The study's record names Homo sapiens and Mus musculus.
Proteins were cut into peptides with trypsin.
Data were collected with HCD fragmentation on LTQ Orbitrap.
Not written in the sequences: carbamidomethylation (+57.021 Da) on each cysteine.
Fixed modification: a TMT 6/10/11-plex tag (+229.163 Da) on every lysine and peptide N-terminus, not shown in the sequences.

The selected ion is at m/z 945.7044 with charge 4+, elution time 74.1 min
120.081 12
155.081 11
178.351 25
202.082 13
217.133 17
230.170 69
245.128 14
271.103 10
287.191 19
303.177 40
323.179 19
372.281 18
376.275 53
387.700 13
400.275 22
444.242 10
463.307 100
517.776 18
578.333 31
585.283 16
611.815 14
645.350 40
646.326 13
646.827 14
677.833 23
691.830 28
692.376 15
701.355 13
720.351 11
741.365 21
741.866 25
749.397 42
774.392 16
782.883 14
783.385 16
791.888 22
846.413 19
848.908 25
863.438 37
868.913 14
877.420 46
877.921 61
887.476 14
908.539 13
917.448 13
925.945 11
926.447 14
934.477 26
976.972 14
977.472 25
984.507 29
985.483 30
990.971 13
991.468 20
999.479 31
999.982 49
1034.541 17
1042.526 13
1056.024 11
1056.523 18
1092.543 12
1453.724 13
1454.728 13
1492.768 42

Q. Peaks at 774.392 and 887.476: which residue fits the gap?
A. The residue mass of leucine or isoleucine (L/I) is 113.084, which matches the gap of 113.084.

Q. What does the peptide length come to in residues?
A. The peptide is 32 residues long.

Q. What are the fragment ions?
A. y1 +K at 376.275; y2 +S at 463.307; y3 +D at 578.333; y4 +N at 692.376; y5 +G at 749.397; y6 +N at 863.438; y7 +A at 934.477; y9 +SA at 1092.543; b4 at 645.350; b4 2+ at 323.179; b5 +E at 774.392; b5 2+ at 387.700; b6 +L at 887.476; b6 2+ at 444.242; b7 +F at 1034.541; b7 2+ at 517.776; b9 2+ +ST at 611.815; b10 2+ +C at 691.830; b11 2+ +V at 741.365; b12 2+ +T at 791.888; b13 2+ +N at 848.908; b14 2+ +G at 877.420; b15 2+ +P at 925.945; b16 2+ +F at 999.479; b17 2+ +I at 1056.024; y6-NH3 at 846.413; y7-NH3 at 917.448; b12-H2O 2+ at 782.883; b14-NH3 2+ at 868.913; b16-NH3 2+ at 990.971; int(GP) at 155.081; int(SN) at 202.082; int(PF-CO) at 217.133; int(PF) at 245.128; imm F at 120.081; whole tag at 230.170; b11 2+ isotope at 741.866; b12-H2O 2+ isotope at 783.385; b14 2+ isotope at 877.921; b15 2+ isotope at 926.447; b16-NH3 2+ isotope at 991.468; b16 2+ isotope at 999.982; b17 2+ isotope at 1056.523

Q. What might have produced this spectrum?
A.
  RGSDELFSTCVTNGPFIMSSNSASAANGNDSK (confidence 99%)

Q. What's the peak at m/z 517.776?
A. At m/z 517.776: b7 2+, corresponding to the first 7 residues (RGSDELF), charge 2+.

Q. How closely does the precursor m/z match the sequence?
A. Error -1.3 ppm vs. calculated m/z 945.7056.

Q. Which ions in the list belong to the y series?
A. y1, y2, y3, y4, y5, y6, y7 and y9.

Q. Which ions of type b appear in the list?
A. b4, b5, b6, b7, b9, b10, b11, b12, b13, b14, b15, b16 and b17.